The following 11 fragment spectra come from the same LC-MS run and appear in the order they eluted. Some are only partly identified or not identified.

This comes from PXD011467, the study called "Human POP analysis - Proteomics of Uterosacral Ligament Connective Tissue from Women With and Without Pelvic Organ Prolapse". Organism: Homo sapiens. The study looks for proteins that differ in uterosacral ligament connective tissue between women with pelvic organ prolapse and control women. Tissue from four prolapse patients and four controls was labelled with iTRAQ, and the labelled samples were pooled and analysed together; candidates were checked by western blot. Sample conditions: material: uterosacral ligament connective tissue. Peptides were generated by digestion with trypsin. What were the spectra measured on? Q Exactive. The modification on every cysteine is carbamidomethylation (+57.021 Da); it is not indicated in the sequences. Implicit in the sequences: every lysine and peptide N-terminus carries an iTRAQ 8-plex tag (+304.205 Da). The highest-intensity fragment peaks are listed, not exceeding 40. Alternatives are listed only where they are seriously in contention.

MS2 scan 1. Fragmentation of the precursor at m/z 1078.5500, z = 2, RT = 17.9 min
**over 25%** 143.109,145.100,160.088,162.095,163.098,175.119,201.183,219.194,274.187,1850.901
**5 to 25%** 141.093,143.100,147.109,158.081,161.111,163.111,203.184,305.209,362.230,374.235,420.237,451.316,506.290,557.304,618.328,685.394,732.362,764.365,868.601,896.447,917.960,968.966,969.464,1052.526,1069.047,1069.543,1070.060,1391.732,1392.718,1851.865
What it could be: {"SNEEGSEEKGPEVR picked at isotope +1": "favoured"}
Assignments:
y1: 175.119
y2: 274.187
b2: 506.290
y5: 557.304
b4: 764.365
precursor-H2O^2+: 1069.047
precursor-NH3^2+: 1069.543
y10: 1391.732

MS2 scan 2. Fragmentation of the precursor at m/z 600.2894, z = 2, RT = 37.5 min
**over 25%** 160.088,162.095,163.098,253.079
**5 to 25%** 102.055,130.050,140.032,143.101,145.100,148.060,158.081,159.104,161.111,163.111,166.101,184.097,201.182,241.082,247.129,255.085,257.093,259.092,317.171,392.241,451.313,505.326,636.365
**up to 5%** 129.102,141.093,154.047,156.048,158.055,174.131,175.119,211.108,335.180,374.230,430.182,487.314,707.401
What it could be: {"SLMASEEE": "favoured"}
Assignments:
imm E: 102.055
y1-H2O: 130.050
y1: 148.060
y2-H2O: 259.092
b1: 392.241
b2-H2O: 487.314
b2: 505.326
b3: 636.365
b4: 707.401

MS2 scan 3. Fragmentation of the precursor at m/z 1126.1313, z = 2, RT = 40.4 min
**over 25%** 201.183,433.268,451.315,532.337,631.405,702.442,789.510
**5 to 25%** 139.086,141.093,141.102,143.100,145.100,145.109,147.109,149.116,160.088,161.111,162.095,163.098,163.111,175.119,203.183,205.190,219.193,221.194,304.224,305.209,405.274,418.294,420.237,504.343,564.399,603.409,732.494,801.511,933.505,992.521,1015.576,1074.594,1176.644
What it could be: {"QVVAVTGDGTNDGPALK picked at isotope +1": "secure"}
Molecular formula: C83[13C]14H164N26[15N]2O32
Calculated monoisotopic mass: 2249.2477 Da
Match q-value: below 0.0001
Assignments:
cleaved tag: 305.209
a1: 405.274
b1: 433.268
y1: 451.315
a2: 504.343
b2: 532.337
y2: 564.399
a3: 603.409
b3: 631.405
b4: 702.442
y4: 732.494
y5: 789.510
b5: 801.511
b8: 1074.594
y9: 1176.644

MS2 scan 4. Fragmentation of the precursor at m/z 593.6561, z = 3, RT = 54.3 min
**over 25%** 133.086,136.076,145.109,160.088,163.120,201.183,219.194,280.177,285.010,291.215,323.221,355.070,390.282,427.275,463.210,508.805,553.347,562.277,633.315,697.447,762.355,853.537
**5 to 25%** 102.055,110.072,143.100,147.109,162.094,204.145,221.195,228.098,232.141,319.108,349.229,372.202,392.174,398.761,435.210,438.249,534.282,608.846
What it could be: {"APVVNCSIAVCQR picked at isotope +1": "outside chance", "GAPGPAGPRGAAGEPGR": "outside chance"}
Assignments for the leading candidate:
y3: 463.210
y4: 562.277
y5: 633.315

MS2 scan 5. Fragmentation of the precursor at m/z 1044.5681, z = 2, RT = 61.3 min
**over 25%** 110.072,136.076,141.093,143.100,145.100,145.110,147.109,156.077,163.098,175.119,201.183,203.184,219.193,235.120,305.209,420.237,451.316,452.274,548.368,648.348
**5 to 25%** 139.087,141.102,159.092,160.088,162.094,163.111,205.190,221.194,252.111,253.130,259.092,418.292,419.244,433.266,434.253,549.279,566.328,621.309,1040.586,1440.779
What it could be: {"DLDQASLAAVSQQLAPR picked at isotope +1": "outside chance", "DLDQ[Deamidated]ASLAAVSQQLAPR": "outside chance"}
Assignments for the leading candidate:
y1: 175.119
b1: 420.237
b3: 648.348
y10: 1040.586

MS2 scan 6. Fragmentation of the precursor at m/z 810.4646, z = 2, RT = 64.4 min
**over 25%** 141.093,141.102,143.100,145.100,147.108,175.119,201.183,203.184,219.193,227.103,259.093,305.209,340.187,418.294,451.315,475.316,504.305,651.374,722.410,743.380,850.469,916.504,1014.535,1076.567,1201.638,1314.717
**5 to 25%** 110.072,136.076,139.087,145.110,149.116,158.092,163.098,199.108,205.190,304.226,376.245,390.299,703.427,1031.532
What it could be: {"IGLDLAALNMQR picked at isotope +1": "probable"}
Molecular formula: C63[13C]7H123N20[15N]O20S
Calculated monoisotopic mass: 1617.9179 Da
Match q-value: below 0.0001
Assignments:
y1-NH3: 158.092
y1: 175.119
a1: 390.299
b1: 418.294
b2: 475.316
b4: 703.427
y8: 916.504
y9: 1031.532
y11: 1201.638

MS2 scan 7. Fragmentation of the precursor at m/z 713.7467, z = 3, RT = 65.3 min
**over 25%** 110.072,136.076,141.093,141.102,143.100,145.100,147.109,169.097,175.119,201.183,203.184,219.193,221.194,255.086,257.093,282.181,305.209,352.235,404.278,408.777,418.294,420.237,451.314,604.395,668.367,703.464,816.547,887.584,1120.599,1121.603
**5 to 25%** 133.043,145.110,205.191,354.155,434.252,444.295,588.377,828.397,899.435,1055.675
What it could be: {"VSLVLAPALAACGCK picked at isotope +1": "secure"}
Molecular formula: C80[13C]14H164N24[15N]2O25S2
Calculated monoisotopic mass: 2137.2213 Da
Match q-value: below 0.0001
Assignments:
imm C(cam): 133.043
internal LAP: 282.181
b1: 404.278
y1: 451.314
b3: 604.395
y3: 668.367
b4: 703.464
b5: 816.547
y4: 828.397
b6: 887.584
y5: 899.435
b8: 1055.675

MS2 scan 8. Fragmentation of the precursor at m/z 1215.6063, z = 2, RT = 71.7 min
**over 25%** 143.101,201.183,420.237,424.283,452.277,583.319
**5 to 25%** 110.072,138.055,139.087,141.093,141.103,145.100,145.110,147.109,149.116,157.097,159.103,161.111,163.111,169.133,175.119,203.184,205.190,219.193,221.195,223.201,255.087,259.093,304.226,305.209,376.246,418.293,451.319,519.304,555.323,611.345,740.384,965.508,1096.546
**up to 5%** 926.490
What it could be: {"FMPVEGMVFCSVECK picked at isotope +2": "secure"}
Molecular formula: C93[13C]14H170N24[15N]2O29S4
Calculated monoisotopic mass: 2427.1920 Da
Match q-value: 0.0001
Assignments:
a1: 424.283
y1: 451.319
b1: 452.277
a2: 555.323
b2: 583.319
y2: 611.345
y3: 740.384
y5: 926.490
b6: 965.508
b7: 1096.546

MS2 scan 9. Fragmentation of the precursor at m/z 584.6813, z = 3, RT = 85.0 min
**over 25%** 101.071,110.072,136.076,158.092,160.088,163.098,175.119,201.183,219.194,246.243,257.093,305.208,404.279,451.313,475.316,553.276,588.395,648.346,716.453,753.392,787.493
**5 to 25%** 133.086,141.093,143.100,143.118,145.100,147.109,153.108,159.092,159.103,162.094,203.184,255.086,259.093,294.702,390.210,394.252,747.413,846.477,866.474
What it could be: {"VAIQAVLSLYASGR": "secure"}
Molecular formula: C72[13C]7H134N21[15N]O22
Calculated monoisotopic mass: 1751.0248 Da
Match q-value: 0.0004
Peptide ends: one end was not made by the enzyme
Assignments:
imm Q: 101.071
imm Y: 136.076
y1-NH3: 158.092
y3^2+: 160.088
y1: 175.119
y4: 390.210
b1: 404.279
b2: 475.316
y5: 553.276
b3: 588.395
y6-H2O: 648.346
b4: 716.453
y7: 753.392
b5: 787.493
y8: 866.474

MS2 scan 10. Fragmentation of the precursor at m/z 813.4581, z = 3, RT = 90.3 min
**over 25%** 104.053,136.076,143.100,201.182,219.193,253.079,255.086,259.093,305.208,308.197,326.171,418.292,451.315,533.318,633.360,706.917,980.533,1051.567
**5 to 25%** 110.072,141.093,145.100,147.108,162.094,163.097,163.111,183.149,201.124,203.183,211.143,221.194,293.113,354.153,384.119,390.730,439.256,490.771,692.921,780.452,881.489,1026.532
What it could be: {"LDGNYLKPPIPLDLMM": "favoured"}
Assignments:
imm M: 104.053
imm Y: 136.076
cleaved tag: 305.208
internal PPI: 308.197
internal PLD: 326.171
b1: 418.292
b2: 533.318
internal PPIPLD: 633.360
b7^2+: 706.917
b6: 980.533
y9: 1026.532

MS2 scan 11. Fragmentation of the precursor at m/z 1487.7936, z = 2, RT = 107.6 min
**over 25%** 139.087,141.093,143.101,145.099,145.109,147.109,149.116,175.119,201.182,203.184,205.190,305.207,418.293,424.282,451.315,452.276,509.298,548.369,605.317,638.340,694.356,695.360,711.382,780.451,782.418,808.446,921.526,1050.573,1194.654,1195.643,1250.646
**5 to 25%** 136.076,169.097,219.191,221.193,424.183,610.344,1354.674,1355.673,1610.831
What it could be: {"FGEGLLEAELAALCPTTLAPYYLR picked at isotope +2": "secure"}
Molecular formula: C130[13C]7H214N31[15N]O39S
Calculated monoisotopic mass: 2971.5672 Da
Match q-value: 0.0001
Assignments:
imm Y: 136.076
internal AP: 169.097
y1: 175.119
internal PYY: 424.183
a1: 424.282
b1: 452.276
b2: 509.298
a3: 610.344
b3: 638.340
y5-NH3: 694.356
b4: 695.360
y5: 711.382
a5: 780.451
y6: 782.418
b5: 808.446
b6: 921.526
b7: 1050.573
y10: 1194.654
b9: 1250.646
y11: 1354.674
y11 13C: 1355.673